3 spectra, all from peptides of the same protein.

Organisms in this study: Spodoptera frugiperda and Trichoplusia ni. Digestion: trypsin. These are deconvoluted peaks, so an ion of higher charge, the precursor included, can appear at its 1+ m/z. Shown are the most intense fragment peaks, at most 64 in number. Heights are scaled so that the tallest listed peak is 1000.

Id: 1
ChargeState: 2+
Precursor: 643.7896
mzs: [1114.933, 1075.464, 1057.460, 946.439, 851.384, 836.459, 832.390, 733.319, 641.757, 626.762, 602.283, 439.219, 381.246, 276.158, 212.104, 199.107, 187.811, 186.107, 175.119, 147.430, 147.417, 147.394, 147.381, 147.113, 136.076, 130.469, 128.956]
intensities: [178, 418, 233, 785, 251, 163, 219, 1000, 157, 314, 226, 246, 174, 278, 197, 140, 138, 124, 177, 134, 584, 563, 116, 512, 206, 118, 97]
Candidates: {"NPENVMYYEK": "99%"}
Fragment matches: 733.319 -> y5, 946.439 -> y7, 147.113 -> y1, 1075.464 -> y8, 276.158 -> y2, 439.219 -> y3, 1057.460 -> y8-H2O, 602.283 -> y4, 832.390 -> y6, 136.076 -> Imm-Y, 212.104 -> b2

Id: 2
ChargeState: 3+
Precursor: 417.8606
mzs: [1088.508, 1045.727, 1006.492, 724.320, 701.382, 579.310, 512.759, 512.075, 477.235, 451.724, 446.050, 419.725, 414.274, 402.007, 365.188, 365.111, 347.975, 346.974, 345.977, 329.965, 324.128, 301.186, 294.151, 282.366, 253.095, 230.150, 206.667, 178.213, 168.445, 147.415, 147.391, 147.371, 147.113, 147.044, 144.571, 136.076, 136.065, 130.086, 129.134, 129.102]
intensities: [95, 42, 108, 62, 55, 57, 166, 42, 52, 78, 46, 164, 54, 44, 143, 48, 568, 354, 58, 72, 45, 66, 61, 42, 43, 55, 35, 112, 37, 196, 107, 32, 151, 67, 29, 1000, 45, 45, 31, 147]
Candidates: {"YADHGETLAM(ox)K": "99%"}
Fragment matches: 136.076 -> Imm-Y, 419.725 -> y8-CH4SO++, 147.113 -> y1, 129.102 -> y1-H2O, 365.188 -> y3, 1088.508 -> y10, 451.724 -> y8++, 301.186 -> y3-CH4SO, 294.151 -> y2, 579.310 -> y5, 701.382 -> y7-CH4SO, 230.150 -> y2-CH4SO, 414.274 -> y4-CH4SO, 130.086 -> y1-NH3, 324.128 -> int(ADH)

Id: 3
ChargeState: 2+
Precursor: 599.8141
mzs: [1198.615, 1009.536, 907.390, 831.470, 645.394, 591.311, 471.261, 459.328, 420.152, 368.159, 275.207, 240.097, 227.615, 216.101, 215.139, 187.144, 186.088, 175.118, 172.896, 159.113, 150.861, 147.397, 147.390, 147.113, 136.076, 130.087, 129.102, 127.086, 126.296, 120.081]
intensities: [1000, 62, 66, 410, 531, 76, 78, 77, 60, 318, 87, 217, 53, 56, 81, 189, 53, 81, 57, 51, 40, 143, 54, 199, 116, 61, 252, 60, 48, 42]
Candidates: {"(pyro)-QQQWGEALKK": "99%"}
Fragment matches: 1198.615 -> p, 645.394 -> y6, 831.470 -> y7, 368.159 -> b3, 129.102 -> y1-H2O, 240.097 -> b2, 147.113 -> y1, 275.207 -> y2, 471.261 -> y8-H2O++, 459.328 -> y4, 907.390 -> b8-NH3, 130.087 -> y1-NH3

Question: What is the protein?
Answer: N-alpha-acetyltransferase 15, NatA auxiliary subunit-like isoform X1 (LOC113500141, A0A7E5W8V7, Trichoplusia ni).

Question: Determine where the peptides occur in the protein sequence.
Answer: YADHGETLAMK (43-53), NPENVMYYEK (253-262), QQQWGEALKK (498-507).

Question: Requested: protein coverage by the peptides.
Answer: 31 of 861 residues (4%).